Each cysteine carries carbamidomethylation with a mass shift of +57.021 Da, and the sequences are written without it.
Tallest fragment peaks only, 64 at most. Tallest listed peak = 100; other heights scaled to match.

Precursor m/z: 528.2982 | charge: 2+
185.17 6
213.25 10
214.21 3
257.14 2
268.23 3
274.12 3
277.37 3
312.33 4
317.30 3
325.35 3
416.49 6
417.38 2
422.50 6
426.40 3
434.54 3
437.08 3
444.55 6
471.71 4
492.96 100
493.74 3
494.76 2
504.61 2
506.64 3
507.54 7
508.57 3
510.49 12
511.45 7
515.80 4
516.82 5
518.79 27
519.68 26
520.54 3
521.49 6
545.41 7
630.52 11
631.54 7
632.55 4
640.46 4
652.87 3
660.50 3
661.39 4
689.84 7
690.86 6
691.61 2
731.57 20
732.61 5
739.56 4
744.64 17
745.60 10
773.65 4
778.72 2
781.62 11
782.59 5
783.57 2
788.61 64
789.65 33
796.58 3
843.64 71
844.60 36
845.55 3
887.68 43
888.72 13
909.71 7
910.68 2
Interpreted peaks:
b3	268.23
y3	317.30
b4	325.35
y4	416.49
y9^2	492.96
b5	511.45
y5	545.41
b6	640.46
y6	731.57
y6 13C	732.61
b7	739.56
y7	788.61
y7 13C	789.65
b8	796.58
y8	887.68
y8 13C	888.72
b9	909.71
b9 13C	910.68
Proposed sequence: APVGWEVGLK [99%]
Modified residues: none
Matched intensity: 47%
Bonds covered: 9 of 9
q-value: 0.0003
Precursor neutral mass: 1054.582 Da
Stretches of unproven order: none

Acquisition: In terms of species, the sample is from Selaginella moellendorffii. Sample conditions: run type: fraction series; material: green tissue; extract: native protein extract, size exclusion chromatography; fraction: SEC fraction 30. Enzymatic digestion was performed using trypsin. The instrument was Orbitrap Fusion Lumos. Fragment m/z values are accurate only to about 0.5.